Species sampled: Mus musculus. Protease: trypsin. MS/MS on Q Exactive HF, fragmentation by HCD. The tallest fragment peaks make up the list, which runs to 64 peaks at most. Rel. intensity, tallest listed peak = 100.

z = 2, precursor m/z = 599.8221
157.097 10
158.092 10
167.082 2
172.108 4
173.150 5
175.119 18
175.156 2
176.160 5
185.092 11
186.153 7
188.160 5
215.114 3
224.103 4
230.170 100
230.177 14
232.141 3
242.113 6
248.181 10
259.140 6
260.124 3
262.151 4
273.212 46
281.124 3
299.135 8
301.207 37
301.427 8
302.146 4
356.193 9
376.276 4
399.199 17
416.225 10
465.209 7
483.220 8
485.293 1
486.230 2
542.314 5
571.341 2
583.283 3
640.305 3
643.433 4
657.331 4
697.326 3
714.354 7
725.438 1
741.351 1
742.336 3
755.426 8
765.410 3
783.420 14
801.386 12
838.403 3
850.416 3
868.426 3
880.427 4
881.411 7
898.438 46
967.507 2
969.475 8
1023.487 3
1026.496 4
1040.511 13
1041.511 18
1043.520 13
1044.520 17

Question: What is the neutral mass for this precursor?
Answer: 1197.630 Da, from (m/z − 1.00728) × 2.

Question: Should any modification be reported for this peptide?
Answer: Yes: a TMT 6/10/11-plex tag on the N-terminus.

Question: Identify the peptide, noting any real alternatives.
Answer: [+229.1629]-APSGGPSPSGR
Probability: 99%

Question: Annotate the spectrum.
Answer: [(157.10, "internal PS-CO"), (158.09, "y1-NH3+"), (167.08, "internal PS-H2O"), (175.12, "y1+"), (185.09, "internal PS"), (215.11, "y2-NH3+"), (224.10, "internal PSG-H2O"), (230.17, "intact tag"), (232.14, "y2+"), (242.11, "internal PSG"), (273.21, "a1+"), (299.14, "internal PSGG"), (301.21, "b1+"), (302.15, "y3-NH3+"), (399.20, "y4-NH3+"), (416.23, "y4+"), (483.22, "internal PSGGPS"), (485.29, "b3+"), (486.23, "y5-NH3+"), (542.31, "b4+"), (583.28, "y6-NH3+"), (640.31, "y7-NH3+"), (657.33, "y7+"), (697.33, "y8-NH3+"), (714.35, "y8+"), (755.43, "a7+"), (765.41, "b7-H2O+"), (783.42, "b7+"), (801.39, "y9+"), (880.43, "y10-H2O+"), (881.41, "y10-NH3+"), (898.44, "y10+"), (967.51, "b9+")]

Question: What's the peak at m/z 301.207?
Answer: Ion: b1+. m/z: 301.207. Corresponds to the first residue (A), charge 1+.